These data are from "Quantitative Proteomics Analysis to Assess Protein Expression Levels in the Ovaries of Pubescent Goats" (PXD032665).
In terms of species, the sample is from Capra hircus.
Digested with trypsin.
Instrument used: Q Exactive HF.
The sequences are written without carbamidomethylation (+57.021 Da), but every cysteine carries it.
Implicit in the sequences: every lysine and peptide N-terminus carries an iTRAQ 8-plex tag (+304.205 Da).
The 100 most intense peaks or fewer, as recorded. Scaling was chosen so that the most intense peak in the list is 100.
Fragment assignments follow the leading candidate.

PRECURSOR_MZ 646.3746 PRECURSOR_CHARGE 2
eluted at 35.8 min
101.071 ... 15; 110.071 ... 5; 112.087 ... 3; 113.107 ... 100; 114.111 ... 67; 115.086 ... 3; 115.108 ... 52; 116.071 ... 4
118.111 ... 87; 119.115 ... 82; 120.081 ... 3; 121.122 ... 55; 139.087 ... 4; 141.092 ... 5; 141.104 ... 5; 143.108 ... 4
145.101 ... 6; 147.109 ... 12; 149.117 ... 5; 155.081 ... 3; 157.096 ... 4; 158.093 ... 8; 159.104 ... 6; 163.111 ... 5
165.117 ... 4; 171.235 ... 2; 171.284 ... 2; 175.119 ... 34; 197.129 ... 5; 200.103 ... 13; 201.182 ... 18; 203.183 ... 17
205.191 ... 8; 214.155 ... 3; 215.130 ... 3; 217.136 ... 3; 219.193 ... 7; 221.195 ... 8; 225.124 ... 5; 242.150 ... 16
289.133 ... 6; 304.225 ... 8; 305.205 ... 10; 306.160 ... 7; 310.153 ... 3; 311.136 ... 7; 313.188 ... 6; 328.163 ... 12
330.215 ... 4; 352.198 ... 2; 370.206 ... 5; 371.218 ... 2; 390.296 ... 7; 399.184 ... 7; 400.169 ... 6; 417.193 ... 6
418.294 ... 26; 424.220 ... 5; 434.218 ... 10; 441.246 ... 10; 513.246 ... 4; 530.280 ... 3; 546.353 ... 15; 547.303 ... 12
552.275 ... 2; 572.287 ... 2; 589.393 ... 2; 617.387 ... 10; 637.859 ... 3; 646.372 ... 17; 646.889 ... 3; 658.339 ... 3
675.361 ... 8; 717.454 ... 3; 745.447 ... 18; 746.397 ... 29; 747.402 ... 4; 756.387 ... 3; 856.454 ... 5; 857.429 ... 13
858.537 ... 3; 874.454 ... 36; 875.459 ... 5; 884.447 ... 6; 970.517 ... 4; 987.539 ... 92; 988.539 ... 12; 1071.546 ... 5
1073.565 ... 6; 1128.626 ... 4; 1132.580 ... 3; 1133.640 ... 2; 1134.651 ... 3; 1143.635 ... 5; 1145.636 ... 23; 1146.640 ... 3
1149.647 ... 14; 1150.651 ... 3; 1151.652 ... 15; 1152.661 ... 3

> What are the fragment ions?
mz,ion
175.119,y1
306.160,y2
434.218,y3
547.303,y4
675.361,y5
746.397,y6
874.454,y7
418.294,b1
546.353,b2
617.387,b3
745.447,b4
858.537,b5
158.093,y1-NH3
289.133,y2-NH3
417.193,y3-NH3
530.280,y4-NH3
658.339,y5-NH3
857.429,y7-NH3
390.296,a1
589.393,a3
717.454,a4
637.859,prec-NH3++
646.372,prec++
313.188,internal-AQI
328.163,internal-QAQ
370.206,internal-QIQ
441.246,internal-QAQI
101.071,Imm-Q
112.087,Imm-R-NH3
113.107,tag reporter
114.111,tag reporter
115.108,tag reporter
118.111,tag reporter
119.115,tag reporter
121.122,tag reporter
747.402,y6 iso1
875.459,y7 iso1

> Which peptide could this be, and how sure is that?
LQAQIQMR - confident, 99%

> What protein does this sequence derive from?
Macrosialin (A0A8C2R9V7), residues 153 to 160 (shared; other genes: 2).